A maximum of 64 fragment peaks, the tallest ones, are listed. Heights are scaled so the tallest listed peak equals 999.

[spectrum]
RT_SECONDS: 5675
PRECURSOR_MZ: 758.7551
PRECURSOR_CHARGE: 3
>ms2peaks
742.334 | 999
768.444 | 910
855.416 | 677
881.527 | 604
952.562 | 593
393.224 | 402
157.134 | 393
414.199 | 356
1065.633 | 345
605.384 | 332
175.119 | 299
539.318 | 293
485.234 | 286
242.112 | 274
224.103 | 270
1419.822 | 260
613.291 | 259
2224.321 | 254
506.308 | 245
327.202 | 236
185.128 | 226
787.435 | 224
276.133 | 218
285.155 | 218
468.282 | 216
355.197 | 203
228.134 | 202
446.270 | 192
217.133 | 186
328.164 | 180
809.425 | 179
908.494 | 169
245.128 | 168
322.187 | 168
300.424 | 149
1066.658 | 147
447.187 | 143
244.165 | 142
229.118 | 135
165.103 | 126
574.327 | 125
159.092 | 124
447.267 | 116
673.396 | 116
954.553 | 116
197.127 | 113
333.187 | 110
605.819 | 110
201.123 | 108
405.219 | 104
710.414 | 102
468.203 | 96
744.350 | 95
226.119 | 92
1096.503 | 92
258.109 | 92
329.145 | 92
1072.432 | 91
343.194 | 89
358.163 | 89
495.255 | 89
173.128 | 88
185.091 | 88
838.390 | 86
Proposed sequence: (cam)-LNEAQEIPSGLLALYVLAFR (75%)
Observed mass: 2273.243 Da
Fragment annotation:
m/z 157.134: int(LA-28)
m/z 175.119: y1
m/z 185.091: int(PS)
m/z 185.128: int(LA)
m/z 224.103: int(PSG-18)
m/z 242.112: int(PSG)
m/z 258.109: int(QE)
m/z 285.155: b2
m/z 322.187: y2
m/z 329.145: int(EAQ)
m/z 355.197: int(IPSG)
m/z 393.224: y3
m/z 414.199: b3
m/z 468.203: b4-17
m/z 468.282: int(PSGLL)
m/z 485.234: b4
m/z 506.308: y4
m/z 539.318: int(PSGLLA)
m/z 605.384: y5
m/z 613.291: b5
m/z 710.414: y13^2
m/z 742.334: b6
m/z 768.444: y6
m/z 838.390: b7-17
m/z 855.416: b7
m/z 881.527: y7
m/z 952.562: y8
m/z 1065.633: y9
m/z 1419.822: y13

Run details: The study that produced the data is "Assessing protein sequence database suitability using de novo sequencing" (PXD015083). Sample details: organism: Leucoraja erinacea (little skate); material: ampullae of Lorenzini hydrogel; extract: tryptic digest, MCX solid phase extraction. The proteins underwent trypsin digestion. Fragmented using HCD.